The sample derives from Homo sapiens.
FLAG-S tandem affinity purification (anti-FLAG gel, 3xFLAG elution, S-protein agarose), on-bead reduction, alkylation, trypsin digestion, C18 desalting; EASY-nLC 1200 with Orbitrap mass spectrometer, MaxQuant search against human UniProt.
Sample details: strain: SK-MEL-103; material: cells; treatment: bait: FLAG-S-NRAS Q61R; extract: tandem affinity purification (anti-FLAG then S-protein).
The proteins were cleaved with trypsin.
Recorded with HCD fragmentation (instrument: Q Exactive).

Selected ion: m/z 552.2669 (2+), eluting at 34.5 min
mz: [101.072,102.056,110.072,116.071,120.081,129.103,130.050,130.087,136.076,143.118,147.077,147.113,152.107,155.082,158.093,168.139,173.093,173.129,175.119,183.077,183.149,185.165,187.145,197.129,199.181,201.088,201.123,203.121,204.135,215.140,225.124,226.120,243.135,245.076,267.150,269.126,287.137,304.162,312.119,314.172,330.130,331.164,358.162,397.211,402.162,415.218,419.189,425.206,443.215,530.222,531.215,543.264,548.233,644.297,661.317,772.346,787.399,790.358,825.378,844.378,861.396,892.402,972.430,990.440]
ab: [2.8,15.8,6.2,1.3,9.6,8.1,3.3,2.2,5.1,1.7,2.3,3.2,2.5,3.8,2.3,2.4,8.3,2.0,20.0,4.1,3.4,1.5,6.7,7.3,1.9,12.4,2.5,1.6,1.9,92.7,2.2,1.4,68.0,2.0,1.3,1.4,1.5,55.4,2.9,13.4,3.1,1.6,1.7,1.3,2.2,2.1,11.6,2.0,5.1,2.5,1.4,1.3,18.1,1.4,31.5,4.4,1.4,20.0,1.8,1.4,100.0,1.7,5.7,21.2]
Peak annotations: 175.119: y1 +R; 304.162: y2 +E; 419.189: y3 +D; 548.233: y4 +E; 661.317: y5 +L; 331.164: y5²⁺; 790.358: y6 +E; 861.396: y7 +A; 990.440: y8 +E; 243.135: b2 +LE; 314.172: b3 +A; 443.215: b4 +E; 158.093: y1-NH3; 287.137: y2-NH3; 402.162: y3-NH3; 530.222: y4-H2O; 772.346: y6-H2O; 844.378: y7-NH3; 972.430: y8-H2O; 225.124: b2-H2O; 425.206: b4-H2O; 215.140: a2; 415.218: a4; 543.264: precursor-H2O²⁺; 173.093: int. EA-CO; 183.077: int. EA-H2O; 201.088: int. EA; 245.076: int. ED; 312.119: int. EAE-H2O; 330.130: int. EAE; 358.162: int. LED; 102.056: imm E
Likeliest peptide: LEAELEDER (99%)
Calculated monoisotopic mass: 1102.5142 Da
Share of listed intensity explained: 85%
Backbone bonds with an ion: 8 of 8
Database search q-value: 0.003
Protein: Myosin-10 (MYH10, P35580)
Residues: 1601-1609
Taxon: Homo sapiens
Termini: one end was not made by the enzyme